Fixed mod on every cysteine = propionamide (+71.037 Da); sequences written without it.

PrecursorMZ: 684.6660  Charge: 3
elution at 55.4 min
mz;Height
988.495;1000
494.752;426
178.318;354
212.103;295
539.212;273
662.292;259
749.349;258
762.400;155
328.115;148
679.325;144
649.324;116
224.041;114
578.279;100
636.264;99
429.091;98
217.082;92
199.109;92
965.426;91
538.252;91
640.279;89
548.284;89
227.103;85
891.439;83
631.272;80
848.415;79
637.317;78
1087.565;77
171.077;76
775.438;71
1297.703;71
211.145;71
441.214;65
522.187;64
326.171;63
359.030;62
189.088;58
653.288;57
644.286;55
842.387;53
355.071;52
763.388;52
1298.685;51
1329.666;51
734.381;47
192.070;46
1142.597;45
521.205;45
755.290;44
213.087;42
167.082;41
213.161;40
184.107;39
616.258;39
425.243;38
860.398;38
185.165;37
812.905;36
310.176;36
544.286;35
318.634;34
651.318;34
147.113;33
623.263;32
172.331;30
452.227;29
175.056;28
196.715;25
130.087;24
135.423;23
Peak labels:
- 147.113: y1
- 310.176: y2
- 441.214: y3
- 578.279: y4
- 649.324: y5
- 762.400: y6
- 891.439: y7
- 988.495: y8
- 494.752: y8 2+
- 1087.565: y9
- 544.286: y9 2+
- 1297.703: y11
- 812.905: y14 2+
- 217.082: b2
- 755.290: b7
- 965.426: b9
- 130.087: y1-NH3
- 189.088: a2
- 326.171: int(DPL)
- 328.115: int(PDD)
- 425.243: int(DPLV)
- 538.252: int(PDDPL)
- 539.212: int(PNPDD)
- 548.284: int(PEIAH)
- 636.264: int(PNPDDP)
- 637.317: int(PDDPLV)
- 679.325: int(PEIAHM)
Sequence: TDPNPDDPLVPEIAHMYK, almost certain, 99%
Error: +4.5 ppm; Explained intensity: 53%; Bond coverage: 12 of 17; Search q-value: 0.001; Precursor neutral mass: 2050.976 Da; Termini: one end was not made by the enzyme

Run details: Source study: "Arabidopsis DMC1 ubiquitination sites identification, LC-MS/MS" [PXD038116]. The study asks how the meiotic recombinase DMC1 of Arabidopsis is ubiquitinated and degraded. Recombinant DMC1 expressed in and purified from E. coli was ubiquitinated in vitro and analysed by LC-MS/MS to map ubiquitinated lysines. Recorded for this sample: organism: Arabidopsis thaliana; material: recombinant DMC1 protein purified from Escherichia coli; treatment: in vitro ubiquitination assay. Digestion: trypsin. Instrument: Orbitrap Fusion Lumos.